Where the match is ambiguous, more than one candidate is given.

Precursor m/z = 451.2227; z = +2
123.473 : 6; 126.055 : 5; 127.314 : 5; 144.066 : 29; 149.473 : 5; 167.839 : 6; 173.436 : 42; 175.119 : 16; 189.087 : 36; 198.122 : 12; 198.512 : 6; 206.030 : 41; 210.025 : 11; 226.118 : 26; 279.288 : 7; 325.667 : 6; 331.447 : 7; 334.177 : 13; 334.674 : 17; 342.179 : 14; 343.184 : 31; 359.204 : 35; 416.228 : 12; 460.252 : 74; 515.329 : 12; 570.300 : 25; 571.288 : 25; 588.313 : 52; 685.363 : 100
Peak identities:
m/z 175.119: y_1
m/z 189.087: a_2
m/z 198.122: int. PQ-28
m/z 226.118: int. PQ
m/z 334.177: y_6-18^2
m/z 334.674: y_6-17^2
m/z 342.179: y_3-17
m/z 343.184: y_6^2
m/z 359.204: y_3
m/z 460.252: y_4
m/z 570.300: y_5-18
m/z 571.288: y_5-17
m/z 588.313: y_5
m/z 685.363: y_6
Candidates:
* DTPQTPSR (99%)
Mods: none
Formula: C36H60N12O15
Calculated monoisotopic mass: 900.4301 Da
Matched intensity: 70%
Bonds covered: 5 of 7
Source protein: Serine/arginine repetitive matrix protein 2 (Srrm2, Q8BTI8)
Protein's organism: Mus musculus
Residues the ladder does not order: D1-T2, P6-S7

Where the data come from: The specimen is from Mus musculus. Conditions of this sample: material: testis lysate; treatment: SLX/SLXL1 antibody immunoprecipitation. Cleavage enzyme: trypsin. Fragmented using HCD.